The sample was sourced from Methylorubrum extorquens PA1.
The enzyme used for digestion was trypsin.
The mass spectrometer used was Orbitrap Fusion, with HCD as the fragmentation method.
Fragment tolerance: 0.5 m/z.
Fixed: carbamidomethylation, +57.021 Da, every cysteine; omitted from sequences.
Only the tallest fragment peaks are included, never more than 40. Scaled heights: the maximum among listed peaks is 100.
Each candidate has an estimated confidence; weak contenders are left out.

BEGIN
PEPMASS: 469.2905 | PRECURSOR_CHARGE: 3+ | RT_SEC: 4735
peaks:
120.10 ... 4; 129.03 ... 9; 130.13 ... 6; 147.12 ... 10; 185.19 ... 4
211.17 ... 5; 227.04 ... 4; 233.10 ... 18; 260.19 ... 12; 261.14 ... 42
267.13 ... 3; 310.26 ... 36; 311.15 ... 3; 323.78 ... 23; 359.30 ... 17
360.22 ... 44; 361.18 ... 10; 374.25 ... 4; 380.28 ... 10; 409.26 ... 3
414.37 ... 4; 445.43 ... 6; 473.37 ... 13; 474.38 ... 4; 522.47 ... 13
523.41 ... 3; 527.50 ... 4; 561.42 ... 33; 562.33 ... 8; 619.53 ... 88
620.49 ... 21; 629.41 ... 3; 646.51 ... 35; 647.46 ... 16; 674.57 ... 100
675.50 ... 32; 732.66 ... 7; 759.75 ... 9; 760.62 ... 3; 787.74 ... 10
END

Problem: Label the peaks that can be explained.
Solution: b6+ at 674.57 | y5+ at 619.53 | y5++ at 310.26 | b5+ at 561.42 | b6+ iso1 at 675.50 | y5+ iso1 at 620.49 | y3+ at 359.30 | y4+ at 522.47 | y2+ at 260.19 | b7+ at 787.74 | y1+ at 147.12 | b5+ iso1 at 562.33 | y6+ at 732.66 | imm. F at 120.10 | b3-NH3+ at 374.25 | y4+ iso1 at 523.41

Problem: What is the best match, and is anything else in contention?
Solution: SRFLGLLPYVIK
Certainty: 99%